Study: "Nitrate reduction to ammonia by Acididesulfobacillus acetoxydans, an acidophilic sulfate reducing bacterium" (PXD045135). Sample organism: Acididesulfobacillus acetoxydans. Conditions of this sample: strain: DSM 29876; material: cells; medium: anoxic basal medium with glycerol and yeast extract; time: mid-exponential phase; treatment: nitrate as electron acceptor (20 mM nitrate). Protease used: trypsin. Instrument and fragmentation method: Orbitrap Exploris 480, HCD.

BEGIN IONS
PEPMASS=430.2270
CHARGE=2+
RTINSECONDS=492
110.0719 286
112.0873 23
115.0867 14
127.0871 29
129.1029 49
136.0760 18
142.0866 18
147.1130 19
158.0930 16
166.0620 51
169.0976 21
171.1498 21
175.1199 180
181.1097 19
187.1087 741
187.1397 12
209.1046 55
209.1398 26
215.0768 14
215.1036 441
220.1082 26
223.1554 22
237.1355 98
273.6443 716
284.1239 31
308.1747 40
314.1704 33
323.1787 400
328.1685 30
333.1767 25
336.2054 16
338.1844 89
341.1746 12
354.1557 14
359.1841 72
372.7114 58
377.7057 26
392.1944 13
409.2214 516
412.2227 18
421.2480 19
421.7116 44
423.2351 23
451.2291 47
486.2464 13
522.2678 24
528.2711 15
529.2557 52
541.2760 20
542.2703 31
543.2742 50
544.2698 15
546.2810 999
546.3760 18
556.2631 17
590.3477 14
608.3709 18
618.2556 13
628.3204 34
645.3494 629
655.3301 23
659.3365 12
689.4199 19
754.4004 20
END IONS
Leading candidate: DVVHAYR
How sure: 0.99
Modified residues: none
Calculated mass: 858.4348 Da
Error: +5.4 ppm
Backbone bonds with an ion: 6 of 6
Taxon: Acididesulfobacillus acetoxydans
Neutral mass: 858.439 Da
Annotated peaks:
H immonium: 110.0719
R-NH3 immonium: 112.0873
Y immonium: 136.0760
y1-NH3: 158.0930
y1: 175.1199
internal HA-CO: 181.1097
a2: 187.1087
internal HA: 209.1046
internal VH-CO: 209.1398
b2: 215.1036
internal VH: 237.1355
y4++: 273.6443
internal VHA: 308.1747
b3: 314.1704
y5++: 323.1787
internal VVH: 336.2054
y2: 338.1844
y6++: 372.7114
y3-NH3: 392.1944
y3: 409.2214
precursor-NH3++: 421.7116
a4: 423.2351
b4: 451.2291
b5: 522.2678
y4-H2O: 528.2711
y4-NH3: 529.2557
y4: 546.2810
y5-NH3: 628.3204
y5: 645.3494